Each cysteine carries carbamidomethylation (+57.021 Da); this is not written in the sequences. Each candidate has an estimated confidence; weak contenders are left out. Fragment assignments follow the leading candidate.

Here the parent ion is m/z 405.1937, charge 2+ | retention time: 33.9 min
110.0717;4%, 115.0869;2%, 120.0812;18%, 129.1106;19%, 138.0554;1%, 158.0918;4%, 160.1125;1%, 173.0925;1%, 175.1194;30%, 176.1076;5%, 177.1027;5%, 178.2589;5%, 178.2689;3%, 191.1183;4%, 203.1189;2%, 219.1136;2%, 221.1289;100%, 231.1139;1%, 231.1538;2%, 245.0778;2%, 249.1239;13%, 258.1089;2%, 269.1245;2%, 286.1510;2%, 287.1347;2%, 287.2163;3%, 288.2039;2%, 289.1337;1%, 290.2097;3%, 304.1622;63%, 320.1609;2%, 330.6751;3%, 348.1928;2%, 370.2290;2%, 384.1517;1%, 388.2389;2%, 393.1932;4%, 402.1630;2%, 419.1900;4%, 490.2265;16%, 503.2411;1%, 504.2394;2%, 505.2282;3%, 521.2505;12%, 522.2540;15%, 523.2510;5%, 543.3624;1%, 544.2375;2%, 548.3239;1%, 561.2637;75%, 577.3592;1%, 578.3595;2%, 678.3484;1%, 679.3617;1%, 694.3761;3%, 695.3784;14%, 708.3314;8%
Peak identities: 120.0812 = imm. F; 158.0918 = y1-NH3; 175.1194 = y1; 191.1183 = int FA-CO; 219.1136 = int FA; 221.1289 = a2; 231.1139 = b2-H2O; 245.0778 = int DE; 249.1239 = b2; 258.1089 = int AAD; 286.1510 = y2-H2O; 287.1347 = y2-NH3; 304.1622 = y2; 320.1609 = b3; 402.1630 = y3-NH3; 419.1900 = y3; 490.2265 = y4; 544.2375 = y5-NH3; 561.2637 = y5; 708.3314 = y6
Suggested sequence: TFAADER [0.99]
Mods: none
Elemental formula: C34H52N10O13
Monoisotopic mass: 808.3715 Da
Error: +1.6 ppm
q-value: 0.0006
Protein match: Probable transcriptional regulator (Activator) protein, CRP family (RHE_PF00499, Q2JYE8)
Position in protein: 33-39
Taxon: Rhizobium etli
Observed mass: 808.373 Da
Order not fixed by the main ion series: none

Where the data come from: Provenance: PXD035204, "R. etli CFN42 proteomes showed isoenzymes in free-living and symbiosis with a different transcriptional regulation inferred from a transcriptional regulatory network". Source organism: Rhizobium etli CFN 42. Sample details: strain: CFN42; material: free-living cells; setting: free-living culture; time: 6 h growth; medium: minimal medium with ammonium chloride and succinate. Digestion of the proteins employed trypsin. Fragmentation was carried out by HCD, with LTQ as the instrument.